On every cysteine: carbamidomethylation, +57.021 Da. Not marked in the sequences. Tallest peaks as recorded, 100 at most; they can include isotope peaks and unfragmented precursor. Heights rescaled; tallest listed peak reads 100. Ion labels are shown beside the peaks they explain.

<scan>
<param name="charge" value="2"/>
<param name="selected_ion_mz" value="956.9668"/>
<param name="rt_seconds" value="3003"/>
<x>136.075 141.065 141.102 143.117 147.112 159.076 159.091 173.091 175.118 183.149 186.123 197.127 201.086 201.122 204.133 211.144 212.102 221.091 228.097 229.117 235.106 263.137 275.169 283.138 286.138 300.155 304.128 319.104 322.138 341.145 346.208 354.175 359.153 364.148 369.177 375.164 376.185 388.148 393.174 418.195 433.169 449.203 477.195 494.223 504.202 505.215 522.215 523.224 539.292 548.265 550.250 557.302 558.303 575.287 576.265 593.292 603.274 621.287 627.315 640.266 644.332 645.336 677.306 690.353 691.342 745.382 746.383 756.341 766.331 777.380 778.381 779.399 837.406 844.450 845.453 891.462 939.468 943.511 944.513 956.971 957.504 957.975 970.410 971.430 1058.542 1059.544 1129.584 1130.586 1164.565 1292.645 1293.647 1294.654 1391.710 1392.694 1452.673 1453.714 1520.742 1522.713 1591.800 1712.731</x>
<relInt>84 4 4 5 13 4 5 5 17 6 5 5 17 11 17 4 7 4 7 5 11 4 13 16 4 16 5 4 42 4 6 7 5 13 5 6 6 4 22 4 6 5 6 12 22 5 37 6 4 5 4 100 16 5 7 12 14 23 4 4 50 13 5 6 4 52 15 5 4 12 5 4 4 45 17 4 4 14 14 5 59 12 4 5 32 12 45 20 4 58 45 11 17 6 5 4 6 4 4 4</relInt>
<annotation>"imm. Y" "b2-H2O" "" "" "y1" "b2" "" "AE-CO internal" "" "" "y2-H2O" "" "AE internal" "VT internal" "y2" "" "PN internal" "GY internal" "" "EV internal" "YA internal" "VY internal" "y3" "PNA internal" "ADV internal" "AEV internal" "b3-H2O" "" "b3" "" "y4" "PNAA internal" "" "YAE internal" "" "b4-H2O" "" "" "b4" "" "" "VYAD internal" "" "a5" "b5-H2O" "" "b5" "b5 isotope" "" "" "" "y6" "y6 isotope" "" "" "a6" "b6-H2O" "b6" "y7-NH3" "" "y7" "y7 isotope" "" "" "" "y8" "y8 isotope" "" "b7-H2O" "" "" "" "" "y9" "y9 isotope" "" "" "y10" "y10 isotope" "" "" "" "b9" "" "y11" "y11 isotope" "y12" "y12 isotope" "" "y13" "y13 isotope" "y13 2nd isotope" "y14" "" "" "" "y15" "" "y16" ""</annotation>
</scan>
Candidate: TGYAEVYADVVTSPNAAGK
Confidence: 0.99
Also possible: none close
Calculated monoisotopic mass: 1911.9214 Da
Precursor error: -1.2 ppm
Backbone bonds with an ion: 16 of 18
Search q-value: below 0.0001
Protein match: Saccharopine dehydrogenase NADP binding domain-containing protein (PHATRDRAFT_41409, B7GE54)
Protein positions: 1393-1411
Protein's organism: Phaeodactylum tricornutum
Residues the ladder does not order: T1-G2, P14-N15

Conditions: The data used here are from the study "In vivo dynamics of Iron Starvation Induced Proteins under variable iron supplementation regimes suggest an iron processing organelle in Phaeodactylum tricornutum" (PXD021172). Source species: Phaeodactylum tricornutum. The digest was prepared with trypsin. Acquired on Q Exactive Plus.